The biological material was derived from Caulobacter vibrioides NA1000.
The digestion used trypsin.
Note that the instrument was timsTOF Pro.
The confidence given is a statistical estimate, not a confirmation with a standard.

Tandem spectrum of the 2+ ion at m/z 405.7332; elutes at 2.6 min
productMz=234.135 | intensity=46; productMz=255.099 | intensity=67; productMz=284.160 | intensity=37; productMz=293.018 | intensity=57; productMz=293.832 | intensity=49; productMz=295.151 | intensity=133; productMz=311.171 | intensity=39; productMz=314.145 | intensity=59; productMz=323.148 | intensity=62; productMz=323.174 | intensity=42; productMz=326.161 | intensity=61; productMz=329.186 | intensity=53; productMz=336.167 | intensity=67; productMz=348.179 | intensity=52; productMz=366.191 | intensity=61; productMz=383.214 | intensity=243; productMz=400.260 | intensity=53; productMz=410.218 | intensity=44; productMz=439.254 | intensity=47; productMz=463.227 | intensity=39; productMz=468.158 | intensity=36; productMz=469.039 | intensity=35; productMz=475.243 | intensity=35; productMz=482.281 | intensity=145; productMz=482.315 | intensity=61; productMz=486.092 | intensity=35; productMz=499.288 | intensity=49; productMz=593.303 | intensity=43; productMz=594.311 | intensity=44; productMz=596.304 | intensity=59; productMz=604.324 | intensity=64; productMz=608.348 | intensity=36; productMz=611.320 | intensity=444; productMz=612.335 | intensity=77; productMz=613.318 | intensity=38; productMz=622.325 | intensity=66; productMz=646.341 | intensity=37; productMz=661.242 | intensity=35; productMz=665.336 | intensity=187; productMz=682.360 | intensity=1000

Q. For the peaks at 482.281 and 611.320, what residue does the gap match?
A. A gap of 129.039 fits glutamate (E), residue mass 129.043.

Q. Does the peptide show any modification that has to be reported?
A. Modifications to report: none.

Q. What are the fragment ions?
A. 383.214 -> y(3) +AHR, 482.281 -> y(4) +V, 611.320 -> y(5) +E, 682.360 -> y(6) +A, 329.186 -> b(3) +KAE, 499.288 -> b(5) +VA, 295.151 -> y(2)-NH3, 366.191 -> y(3)-NH3, 665.336 -> y(6)-NH3, 311.171 -> b(3)-H2O

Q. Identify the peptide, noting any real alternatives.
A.
#1 KAEVAHR 99%

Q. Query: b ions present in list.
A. b3 and b5.